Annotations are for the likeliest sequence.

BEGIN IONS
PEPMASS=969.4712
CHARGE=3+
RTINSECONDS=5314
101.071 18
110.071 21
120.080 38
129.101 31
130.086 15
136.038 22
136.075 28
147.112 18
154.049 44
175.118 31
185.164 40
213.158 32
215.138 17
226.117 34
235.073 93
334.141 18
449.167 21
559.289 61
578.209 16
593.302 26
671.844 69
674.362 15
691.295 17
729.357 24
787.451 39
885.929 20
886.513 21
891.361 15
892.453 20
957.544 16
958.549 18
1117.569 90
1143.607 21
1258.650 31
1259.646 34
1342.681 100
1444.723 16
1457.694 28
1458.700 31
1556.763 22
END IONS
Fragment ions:
175.118 y1+ +R
593.302 y5+
892.453 y7+ +GK(+114.04)
1117.569 y9+ +PQ
559.289 y9++
1342.681 y11+ +PQ
671.844 y11++
1457.694 y12+ +D
729.357 y12++
1556.763 y13+ +V
885.929 y15++ +DV
235.073 b2+ +SM(+15.99)
334.141 b3+ +V
449.167 b4+ +D
578.209 b5+ +E
691.295 b6+ +L
226.117 int(PQ)
101.071 Imm-Q
1458.700 y12+ 13C
Interpretation: SM(+15.99)VDELEAMLDVVDPQPQGK(+114.04)SLSMR isolated at M+1
Posterior probability: 90%
Modified residues: oxidation on M2 and a diglycine remnant of ubiquitin on K20
Chemical formula: C120H201N33O44S3
Calculated mass: 2904.3667 Da
Share of listed intensity explained: 58%
Bonds covered: 13 of 24
Neutral mass: 2905.392 Da (M+1 peak)

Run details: The analysed material came from Arabidopsis thaliana. Experimental condition: material: seedling; treatment: dexamethasone (DEX); dose: 10 uM; time: 6 h; medium: Murashige and Skoog medium; extract: ubiquitin remnant (K-ε-GG) peptide immunoprecipitation. Proteolysis was carried out with trypsin. Instrument: Q Exactive Plus; fragmentation: HCD.